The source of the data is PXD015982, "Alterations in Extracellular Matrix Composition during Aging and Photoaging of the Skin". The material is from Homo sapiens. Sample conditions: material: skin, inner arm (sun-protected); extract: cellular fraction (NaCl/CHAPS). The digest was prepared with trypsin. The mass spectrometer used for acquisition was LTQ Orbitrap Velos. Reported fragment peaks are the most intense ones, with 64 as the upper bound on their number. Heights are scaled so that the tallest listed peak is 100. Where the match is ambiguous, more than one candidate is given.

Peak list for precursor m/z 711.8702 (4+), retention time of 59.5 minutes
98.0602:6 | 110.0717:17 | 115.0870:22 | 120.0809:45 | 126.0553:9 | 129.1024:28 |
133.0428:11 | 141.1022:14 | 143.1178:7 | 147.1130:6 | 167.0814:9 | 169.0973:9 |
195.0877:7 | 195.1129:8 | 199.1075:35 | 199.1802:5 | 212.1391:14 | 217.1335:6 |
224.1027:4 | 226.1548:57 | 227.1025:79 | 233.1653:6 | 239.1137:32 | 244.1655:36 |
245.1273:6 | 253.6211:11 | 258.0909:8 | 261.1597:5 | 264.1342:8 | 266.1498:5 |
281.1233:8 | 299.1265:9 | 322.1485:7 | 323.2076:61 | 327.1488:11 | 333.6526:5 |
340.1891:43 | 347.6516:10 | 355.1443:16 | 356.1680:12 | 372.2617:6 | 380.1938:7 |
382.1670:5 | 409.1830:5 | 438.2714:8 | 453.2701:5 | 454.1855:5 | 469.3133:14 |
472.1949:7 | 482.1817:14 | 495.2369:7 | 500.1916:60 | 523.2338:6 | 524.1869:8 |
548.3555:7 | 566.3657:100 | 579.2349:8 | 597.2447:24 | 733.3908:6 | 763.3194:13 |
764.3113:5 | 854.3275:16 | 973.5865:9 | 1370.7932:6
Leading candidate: THTC[Carbamidomethyl]PPC[Carbamidomethyl]PAPELLGGPSVFLFPPKPK - 90%
Elemental formula: C132H202N32O34S2
Calculated monoisotopic mass: 2843.4503 Da
Cleavages seen: 12 of 25
Neutral mass: 2843.452 Da
Fragment matches:
98.0602:6 n/a | 110.0717:17 imm(H) | 115.0870:22 n/a | 120.0809:45 imm(F) | 126.0553:9 n/a | 129.1024:28 y1-H2O |
133.0428:11 imm(C(cam)) | 141.1022:14 int PA-CO | 143.1178:7 n/a | 147.1130:6 y1 | 167.0814:9 n/a | 169.0973:9 int PA |
195.0877:7 n/a | 195.1129:8 int PP | 199.1075:35 int PE-CO | 199.1802:5 n/a | 212.1391:14 n/a | 217.1335:6 int FP-CO |
224.1027:4 n/a | 226.1548:57 y2-H2O | 227.1025:79 int PE | 233.1653:6 int FL-CO | 239.1137:32 b2 | 244.1655:36 y2 |
245.1273:6 int FP | 253.6211:11 n/a | 258.0909:8 int C[Carbamidomethyl]P | 261.1597:5 int FL | 264.1342:8 n/a | 266.1498:5 int PAP |
281.1233:8 n/a | 299.1265:9 b5++ | 322.1485:7 b3-H2O | 323.2076:61 int PPK | 327.1488:11 n/a | 333.6526:5 n/a |
340.1891:43 int PEL | 347.6516:10 b6++ | 355.1443:16 int C[Carbamidomethyl]PP | 356.1680:12 n/a | 372.2617:6 y3 | 380.1938:7 n/a |
382.1670:5 n/a | 409.1830:5 n/a | 438.2714:8 n/a | 453.2701:5 int PELL | 454.1855:5 n/a | 469.3133:14 y4 |
472.1949:7 a4 | 482.1817:14 b4-H2O | 495.2369:7 n/a | 500.1916:60 b4 | 523.2338:6 int PPC[Carbamidomethyl]PA | 524.1869:8 n/a |
548.3555:7 n/a | 566.3657:100 y5 | 579.2349:8 b5-H2O | 597.2447:24 b5 | 733.3908:6 n/a | 763.3194:13 n/a |
764.3113:5 n/a | 854.3275:16 b7 | 973.5865:9 y8 | 1370.7932:6 y13